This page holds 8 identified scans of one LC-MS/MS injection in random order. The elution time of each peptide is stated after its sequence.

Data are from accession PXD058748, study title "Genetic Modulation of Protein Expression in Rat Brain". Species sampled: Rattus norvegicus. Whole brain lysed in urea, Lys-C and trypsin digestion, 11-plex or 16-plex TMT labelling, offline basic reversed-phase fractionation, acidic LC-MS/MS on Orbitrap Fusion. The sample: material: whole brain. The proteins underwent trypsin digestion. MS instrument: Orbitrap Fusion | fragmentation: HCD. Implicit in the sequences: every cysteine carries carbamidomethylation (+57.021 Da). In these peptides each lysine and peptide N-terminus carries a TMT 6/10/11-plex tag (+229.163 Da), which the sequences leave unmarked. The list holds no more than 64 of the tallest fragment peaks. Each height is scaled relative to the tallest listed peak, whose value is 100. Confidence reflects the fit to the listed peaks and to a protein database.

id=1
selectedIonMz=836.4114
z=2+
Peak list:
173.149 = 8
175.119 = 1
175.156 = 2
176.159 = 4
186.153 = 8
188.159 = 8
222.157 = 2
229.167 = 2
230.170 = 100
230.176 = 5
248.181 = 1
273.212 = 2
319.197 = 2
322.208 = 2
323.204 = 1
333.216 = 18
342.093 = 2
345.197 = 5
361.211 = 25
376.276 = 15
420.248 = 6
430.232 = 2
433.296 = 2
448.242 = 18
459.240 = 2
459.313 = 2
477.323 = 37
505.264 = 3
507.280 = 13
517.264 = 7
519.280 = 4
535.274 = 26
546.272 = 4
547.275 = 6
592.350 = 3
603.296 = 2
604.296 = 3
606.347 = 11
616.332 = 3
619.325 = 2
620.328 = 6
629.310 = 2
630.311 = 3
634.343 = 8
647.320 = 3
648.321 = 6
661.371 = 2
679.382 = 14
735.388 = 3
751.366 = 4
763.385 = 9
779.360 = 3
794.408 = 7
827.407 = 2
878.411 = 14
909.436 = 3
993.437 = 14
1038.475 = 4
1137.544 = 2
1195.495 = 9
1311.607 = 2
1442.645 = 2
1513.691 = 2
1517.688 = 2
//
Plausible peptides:
- MSSVEDDSDTK (firm, 99%)
Labelled peaks:
- 376.276: y1
- 477.323: y2
- 592.350: y3
- 679.382: y4
- 794.408: y5
- 909.436: y6
- 1038.475: y7
- 1137.544: y8
- 1311.607: y10
- 361.211: b1
- 448.242: b2
- 535.274: b3
- 634.343: b4
- 763.385: b5
- 878.411: b6
- 993.437: b7
- 1195.495: b9
- 459.313: y2-18
- 661.371: y4-18
- 430.232: b2-18
- 517.264: b3-18
- 616.332: b4-18
- 333.216: a1
- 420.248: a2
- 507.280: a3
- 606.347: a4
- 735.388: a5
- 827.407: p-18^2
- 230.170: tag ion
Elution time: 22.5 minutes

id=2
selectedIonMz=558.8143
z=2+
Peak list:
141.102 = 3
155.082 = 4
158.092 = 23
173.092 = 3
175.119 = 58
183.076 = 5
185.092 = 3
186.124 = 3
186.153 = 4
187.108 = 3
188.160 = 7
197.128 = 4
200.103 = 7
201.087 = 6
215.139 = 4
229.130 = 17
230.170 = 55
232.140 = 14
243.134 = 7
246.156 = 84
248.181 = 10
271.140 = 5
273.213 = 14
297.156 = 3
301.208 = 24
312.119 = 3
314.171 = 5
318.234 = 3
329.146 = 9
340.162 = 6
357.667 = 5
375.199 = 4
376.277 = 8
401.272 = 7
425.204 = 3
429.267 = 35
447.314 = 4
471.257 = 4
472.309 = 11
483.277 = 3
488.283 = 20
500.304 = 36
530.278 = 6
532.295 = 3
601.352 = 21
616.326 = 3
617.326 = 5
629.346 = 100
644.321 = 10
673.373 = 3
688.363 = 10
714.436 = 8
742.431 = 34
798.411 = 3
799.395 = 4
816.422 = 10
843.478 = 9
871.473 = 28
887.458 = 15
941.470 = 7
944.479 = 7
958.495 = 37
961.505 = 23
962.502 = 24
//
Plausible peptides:
- AQAELEAR (firm, 99%)
Labelled peaks:
- 175.119: y1
- 246.156: y2
- 375.199: y3
- 488.283: y4
- 617.326: y5
- 688.363: y6
- 816.422: y7
- 301.208: b1
- 429.267: b2
- 500.304: b3
- 629.346: b4
- 742.431: b5
- 871.473: b6
- 158.092: y1-17
- 229.130: y2-17
- 471.257: y4-17
- 798.411: y7-18
- 799.395: y7-17
- 483.277: b3-17
- 273.213: a1
- 401.272: a2
- 472.309: a3
- 601.352: a4
- 714.436: a5
- 843.478: a6
- 173.092: int(AE-28)
- 183.076: int(AE-18)
- 200.103: int(QA)
- 201.087: int(AE)
- 215.139: int(EL-28)
- 243.134: int(EL)
- 314.171: int(AEL)
- 329.146: int(QAE)
- 230.170: tag ion
Elution time: 15.2 minutes

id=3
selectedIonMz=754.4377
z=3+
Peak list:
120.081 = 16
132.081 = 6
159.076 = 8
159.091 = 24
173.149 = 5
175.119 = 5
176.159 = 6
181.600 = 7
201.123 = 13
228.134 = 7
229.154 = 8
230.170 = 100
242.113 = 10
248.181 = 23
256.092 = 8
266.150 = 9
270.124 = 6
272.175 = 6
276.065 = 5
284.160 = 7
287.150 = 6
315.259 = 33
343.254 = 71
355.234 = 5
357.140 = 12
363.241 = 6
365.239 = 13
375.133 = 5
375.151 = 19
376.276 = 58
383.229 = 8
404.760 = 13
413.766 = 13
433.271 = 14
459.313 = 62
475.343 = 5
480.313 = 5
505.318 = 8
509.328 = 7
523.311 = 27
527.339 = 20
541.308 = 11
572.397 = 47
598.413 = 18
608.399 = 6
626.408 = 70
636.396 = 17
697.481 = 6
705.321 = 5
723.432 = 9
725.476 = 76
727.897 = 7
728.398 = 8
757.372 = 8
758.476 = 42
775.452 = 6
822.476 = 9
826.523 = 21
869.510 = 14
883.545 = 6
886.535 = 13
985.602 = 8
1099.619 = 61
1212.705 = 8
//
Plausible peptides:
- IPSVVTGTDIVQWLM(+15.99)K (firm, 99%)
Labelled peaks:
- 376.276: y1
- 523.311: y2
- 636.396: y3
- 822.476: y4
- 343.254: b1
- 527.339: b3
- 626.408: b4
- 725.476: b5
- 826.523: b6
- 883.545: b7
- 1099.619: b9
- 1212.705: b10
- 459.313: y2-64
- 572.397: y3-64
- 758.476: y4-64
- 886.535: y5-64
- 985.602: y6-64
- 509.328: b3-18
- 608.399: b4-18
- 315.259: a1
- 598.413: a4
- 697.481: a5
- 159.076: int(TG)
- 201.123: int(VT)
- 228.134: int(VQ)
- 266.150: int(PSV-18)
- 284.160: int(PSV)
- 375.151: int(TGTD)
- 383.229: int(PSVV)
- 159.091: imm. W
- 230.170: tag ion
Elution time: 63.5 minutes

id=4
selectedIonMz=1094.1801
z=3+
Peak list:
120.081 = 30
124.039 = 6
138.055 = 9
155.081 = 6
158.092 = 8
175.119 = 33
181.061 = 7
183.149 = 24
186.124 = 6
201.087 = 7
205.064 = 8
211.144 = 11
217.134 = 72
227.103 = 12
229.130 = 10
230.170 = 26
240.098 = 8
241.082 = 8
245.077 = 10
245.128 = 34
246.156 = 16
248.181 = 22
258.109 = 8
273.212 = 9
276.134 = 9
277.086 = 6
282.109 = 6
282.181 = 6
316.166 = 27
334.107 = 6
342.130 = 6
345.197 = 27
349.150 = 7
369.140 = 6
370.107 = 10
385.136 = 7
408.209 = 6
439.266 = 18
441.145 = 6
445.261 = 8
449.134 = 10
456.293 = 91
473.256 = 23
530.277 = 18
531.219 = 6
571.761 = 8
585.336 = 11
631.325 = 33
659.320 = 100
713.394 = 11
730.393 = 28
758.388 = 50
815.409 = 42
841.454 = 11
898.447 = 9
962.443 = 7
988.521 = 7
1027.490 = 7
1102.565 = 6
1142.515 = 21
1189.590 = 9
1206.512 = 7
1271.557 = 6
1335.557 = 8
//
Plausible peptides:
- DQGEVGM(+15.99)EDEPFALGAEASNFQQEPIAR (firm, 99%)
Labelled peaks:
- 175.119: y1
- 246.156: y2
- 456.293: y4
- 585.336: y5
- 713.394: y6
- 841.454: y7
- 988.521: y8
- 1102.565: y9
- 1189.590: y10
- 345.197: b1
- 473.256: b2
- 530.277: b3
- 659.320: b4
- 758.388: b5
- 815.409: b6
- 962.443: b7
- 1206.512: b9
- 1335.557: b10
- 158.092: y1-17
- 229.130: y2-17
- 439.266: y4-17
- 898.447: b7-64
- 1027.490: b8-64
- 1142.515: b9-64
- 1271.557: b10-64
- 445.261: a2
- 631.325: a4
- 730.393: a5
- 183.149: int(PI-28)
- 201.087: int(AE)
- 205.064: int(GM(+15.99))
- 211.144: int(PI)
- 217.134: int(PF-28)
- 227.103: int(EP)
- 240.098: int(QE-18)
- 245.077: int(ED)
- 245.128: int(PF)
- 258.109: int(QE)
- 276.134: int(FQ)
- 277.086: int(M(+15.99)E)
- 282.181: int(PIA)
- 316.166: int(PFA)
- 334.107: int(GM(+15.99)E)
- 342.130: int(DEP)
- 349.150: int(SNF)
- 449.134: int(GM(+15.99)ED)
- 120.081: imm. F
- 230.170: tag ion
Elution time: 47.6 minutes

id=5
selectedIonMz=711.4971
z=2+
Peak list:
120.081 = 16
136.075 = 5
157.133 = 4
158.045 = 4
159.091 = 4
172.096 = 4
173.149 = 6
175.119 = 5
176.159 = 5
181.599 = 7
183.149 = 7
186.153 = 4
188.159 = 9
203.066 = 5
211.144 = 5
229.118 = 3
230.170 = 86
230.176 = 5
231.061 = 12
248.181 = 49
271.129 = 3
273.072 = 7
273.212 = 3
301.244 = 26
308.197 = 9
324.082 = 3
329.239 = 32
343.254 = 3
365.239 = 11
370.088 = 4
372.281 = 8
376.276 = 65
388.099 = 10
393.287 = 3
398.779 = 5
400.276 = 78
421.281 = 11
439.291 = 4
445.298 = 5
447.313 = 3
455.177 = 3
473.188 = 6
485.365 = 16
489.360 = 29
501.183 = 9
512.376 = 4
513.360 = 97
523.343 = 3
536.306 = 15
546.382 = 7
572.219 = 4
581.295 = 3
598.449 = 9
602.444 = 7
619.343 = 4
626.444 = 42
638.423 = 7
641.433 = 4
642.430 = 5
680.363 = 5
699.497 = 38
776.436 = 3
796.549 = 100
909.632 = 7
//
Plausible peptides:
- VALLPPILK (firm, 99%)
Labelled peaks:
- 376.276: y1
- 489.360: y2
- 602.444: y3
- 699.497: y4
- 796.549: y5
- 398.779: y5^2
- 909.632: y6
- 329.239: b1
- 400.276: b2
- 513.360: b3
- 626.444: b4
- 301.244: a1
- 372.281: a2
- 485.365: a3
- 598.449: a4
- 183.149: int(LP-28)
- 211.144: int(LP)
- 308.197: int(LPP)
- 421.281: int(LLPP)
- 230.170: tag ion
Elution time: 53.3 minutes

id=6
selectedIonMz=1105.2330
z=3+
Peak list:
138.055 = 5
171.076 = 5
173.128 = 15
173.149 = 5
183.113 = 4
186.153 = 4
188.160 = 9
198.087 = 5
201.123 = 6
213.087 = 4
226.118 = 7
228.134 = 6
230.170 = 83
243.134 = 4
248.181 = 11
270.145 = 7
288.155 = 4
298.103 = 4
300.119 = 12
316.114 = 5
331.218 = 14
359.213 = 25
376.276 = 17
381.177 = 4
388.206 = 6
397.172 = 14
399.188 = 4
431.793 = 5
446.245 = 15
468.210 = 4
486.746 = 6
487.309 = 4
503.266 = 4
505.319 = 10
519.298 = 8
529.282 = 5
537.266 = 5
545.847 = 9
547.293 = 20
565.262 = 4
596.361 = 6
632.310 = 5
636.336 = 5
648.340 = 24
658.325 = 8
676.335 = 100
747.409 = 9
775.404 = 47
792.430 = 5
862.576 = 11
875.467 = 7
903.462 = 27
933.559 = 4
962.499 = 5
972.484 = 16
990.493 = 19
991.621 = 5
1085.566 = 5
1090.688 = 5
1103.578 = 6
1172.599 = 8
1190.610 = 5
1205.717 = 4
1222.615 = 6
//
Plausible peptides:
- ESTEVQSLSLEEGEMETDVEKEK (firm, 99%)
Labelled peaks:
- 376.276: y1
- 505.319: y2
- 862.576: y3
- 431.793: y3^2
- 991.621: y4
- 1090.688: y5
- 545.847: y5^2
- 1205.717: y6
- 359.213: b1
- 446.245: b2
- 547.293: b3
- 676.335: b4
- 775.404: b5
- 903.462: b6
- 990.493: b7
- 1103.578: b8
- 1190.610: b9
- 487.309: y2-18
- 529.282: b3-18
- 658.325: b4-18
- 972.484: b7-18
- 1085.566: b8-18
- 1172.599: b9-18
- 331.218: a1
- 519.298: a3
- 648.340: a4
- 747.409: a5
- 875.467: a6
- 962.499: a7
- 173.128: int(SL-28)
- 183.113: int(SL-18)
- 201.123: int(SL)
- 228.134: int(VQ)
- 243.134: int(LE)
- 270.145: int(SLS-18)
- 288.155: int(SLS)
- 298.103: int(EEG-18)
- 316.114: int(EEG)
- 230.170: tag ion
Elution time: 46.1 minutes

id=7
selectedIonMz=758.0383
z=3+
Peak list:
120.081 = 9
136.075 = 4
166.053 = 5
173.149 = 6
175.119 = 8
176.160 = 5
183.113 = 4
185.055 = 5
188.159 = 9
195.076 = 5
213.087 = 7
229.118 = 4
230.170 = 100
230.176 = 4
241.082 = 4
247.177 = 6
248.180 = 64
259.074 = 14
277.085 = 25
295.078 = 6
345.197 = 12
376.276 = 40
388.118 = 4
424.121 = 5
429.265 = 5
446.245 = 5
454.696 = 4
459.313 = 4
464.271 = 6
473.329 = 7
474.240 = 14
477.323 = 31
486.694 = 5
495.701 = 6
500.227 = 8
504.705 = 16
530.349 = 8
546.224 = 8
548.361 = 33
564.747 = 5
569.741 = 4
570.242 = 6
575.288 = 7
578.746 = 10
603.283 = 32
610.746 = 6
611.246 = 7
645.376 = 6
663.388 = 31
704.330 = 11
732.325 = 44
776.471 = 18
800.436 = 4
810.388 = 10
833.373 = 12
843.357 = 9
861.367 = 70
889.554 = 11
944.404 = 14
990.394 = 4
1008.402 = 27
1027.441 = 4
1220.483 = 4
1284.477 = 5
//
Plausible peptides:
- DEEEEM(+15.99)M(+15.99)EVLLDATK (firm, 99%)
Labelled peaks:
- 376.276: y1
- 477.323: y2
- 548.361: y3
- 663.388: y4
- 776.471: y5
- 889.554: y6
- 345.197: b1
- 474.240: b2
- 603.283: b3
- 732.325: b4
- 861.367: b5
- 1008.402: b6
- 1284.477: b8
- 459.313: y2-18
- 530.349: y3-18
- 645.376: y4-18
- 843.357: b5-18
- 944.404: b6-64
- 990.394: b6-18
- 1220.483: b8-64
- 446.245: a2
- 575.288: a3
- 704.330: a4
- 833.373: a5
- 229.118: int(EV)
- 259.074: int(EM(+15.99)-18)
- 277.085: int(EM(+15.99))
- 295.078: int(M(+15.99)M(+15.99))
- 424.121: int(EM(+15.99)M(+15.99))
- 230.170: tag ion
Elution time: 40.4 minutes

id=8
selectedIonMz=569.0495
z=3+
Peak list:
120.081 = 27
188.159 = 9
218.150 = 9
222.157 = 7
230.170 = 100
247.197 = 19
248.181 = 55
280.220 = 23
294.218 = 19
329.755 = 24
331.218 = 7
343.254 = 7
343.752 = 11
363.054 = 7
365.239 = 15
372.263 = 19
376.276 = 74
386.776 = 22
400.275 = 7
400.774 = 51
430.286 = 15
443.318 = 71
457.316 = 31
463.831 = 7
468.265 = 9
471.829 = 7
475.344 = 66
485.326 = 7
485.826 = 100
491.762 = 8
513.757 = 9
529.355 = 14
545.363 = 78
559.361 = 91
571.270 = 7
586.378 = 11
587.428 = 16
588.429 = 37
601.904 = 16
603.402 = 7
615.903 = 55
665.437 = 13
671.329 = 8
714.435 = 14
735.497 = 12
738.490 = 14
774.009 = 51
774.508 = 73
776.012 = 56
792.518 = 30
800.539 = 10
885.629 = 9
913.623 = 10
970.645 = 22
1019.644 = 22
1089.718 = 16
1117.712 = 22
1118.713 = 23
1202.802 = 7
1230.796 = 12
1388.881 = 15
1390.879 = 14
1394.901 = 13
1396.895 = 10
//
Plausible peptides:
- KVGGLGFLVK (firm, 99%)
Labelled peaks:
- 376.276: y1
- 475.344: y2
- 588.429: y3
- 735.497: y4
- 792.518: y5
- 1019.644: y8
- 1118.713: y9
- 587.428: b1
- 294.218: b1^2
- 343.752: b2^2
- 372.263: b3^2
- 800.539: b4
- 400.774: b4^2
- 913.623: b5
- 457.316: b5^2
- 970.645: b6
- 485.826: b6^2
- 1117.712: b7
- 559.361: b7^2
- 1230.796: b8
- 615.903: b8^2
- 665.437: b9^2
- 885.629: a5
- 1089.718: a7
- 1202.802: a8
- 120.081: imm. F
- 230.170: tag ion
Elution time: 40.1 minutes